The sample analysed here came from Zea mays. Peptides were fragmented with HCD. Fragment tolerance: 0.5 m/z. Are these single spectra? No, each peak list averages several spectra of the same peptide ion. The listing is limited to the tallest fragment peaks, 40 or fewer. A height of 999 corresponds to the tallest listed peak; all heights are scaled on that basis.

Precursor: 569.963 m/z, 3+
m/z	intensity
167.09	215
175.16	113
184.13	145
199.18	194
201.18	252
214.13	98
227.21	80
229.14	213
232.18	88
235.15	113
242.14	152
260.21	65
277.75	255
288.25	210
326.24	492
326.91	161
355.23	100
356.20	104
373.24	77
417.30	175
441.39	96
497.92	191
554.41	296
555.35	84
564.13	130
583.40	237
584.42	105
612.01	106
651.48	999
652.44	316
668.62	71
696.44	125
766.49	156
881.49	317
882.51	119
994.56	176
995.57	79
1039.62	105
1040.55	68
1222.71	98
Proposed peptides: {"QMLIDLLDDPHEIR": "high, 99%"}
Monoisotopic mass: 1706.8662 Da
Matched intensity: 79%
Backbone bonds with an ion: 11 of 13
Order not fixed by the main ion series: Q1-M2, D5-L6
Explained peaks:
y1: 175.16
a2: 232.18
b2-18: 242.14
b2: 260.21
y4^2: 277.75
y2: 288.25
y5^2: 326.24
b3-18: 355.23
b3-17: 356.20
b3: 373.24
y3: 417.30
y7^2: 441.39
y8^2: 497.92
y4: 554.41
y4+i: 555.35
p-18^3: 564.13
b5-18: 583.40
b5-18+i: 584.42
y10^2: 612.01
y5: 651.48
y5+i: 652.44
y11^2: 668.62
b6-18: 696.44
y6: 766.49
y7: 881.49
y7+i: 882.51
y8: 994.56
y8+i: 995.57
b9-18: 1039.62
y10: 1222.71